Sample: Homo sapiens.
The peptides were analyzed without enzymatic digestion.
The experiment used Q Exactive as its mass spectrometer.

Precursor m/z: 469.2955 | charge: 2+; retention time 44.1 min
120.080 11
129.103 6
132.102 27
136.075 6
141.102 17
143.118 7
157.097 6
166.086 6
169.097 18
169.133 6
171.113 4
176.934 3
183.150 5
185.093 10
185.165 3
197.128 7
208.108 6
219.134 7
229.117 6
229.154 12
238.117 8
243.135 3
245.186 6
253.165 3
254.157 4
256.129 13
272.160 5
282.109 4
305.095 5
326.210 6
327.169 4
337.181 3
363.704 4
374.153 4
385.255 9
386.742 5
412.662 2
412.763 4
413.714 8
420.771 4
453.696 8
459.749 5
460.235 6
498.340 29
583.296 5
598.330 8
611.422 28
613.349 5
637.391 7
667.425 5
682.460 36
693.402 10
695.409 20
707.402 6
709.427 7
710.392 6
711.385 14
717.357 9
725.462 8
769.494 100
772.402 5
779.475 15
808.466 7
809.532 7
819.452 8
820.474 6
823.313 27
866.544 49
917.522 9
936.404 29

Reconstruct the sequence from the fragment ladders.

Neutral precursor mass: 936.576 Da, from m/z 469.2955 at charge 2+.

y ladder, starting at 19.018 for water plus a proton, read from the C-terminus:
y1 132.102: +113.084 = L/I
y2 229.154: +97.052 = P
y3 385.255: +156.101 = R
y4 498.340: +113.085 = L/I
y5 611.422: +113.082 = L/I
y6 682.460: +71.038 = A
y7 769.494: +87.034 = S
y8 866.544: +97.050 = P
Last y ion to whole peptide (MH+): 71.04 = A

b ions read from the N-terminal end; the starting point is a proton (1.007):
b2 169.097: +168.090 = maybe A + P; order not shown
b3 256.129: +87.032 = S
b4 327.169: +71.040 = A

Sequence matched: APSALLRPL (theoretical mass 936.576 Da). The mass differences alone cannot distinguish L from I.

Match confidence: high
Ion assignments: y7+ 769.49 | y8+ 866.54 | y6+ 682.46 | y4+ 498.34 | y5+ 611.42 | y1+ 132.10 | b2+ 169.10 | a2+ 141.10 | b3+ 256.13 | y2+ 229.15 | int(PS) 185.09 | y3+ 385.26 | b3-H2O+ 238.12 | int(PS-CO) 157.10 | int(SAL) 272.16 | b4+ 327.17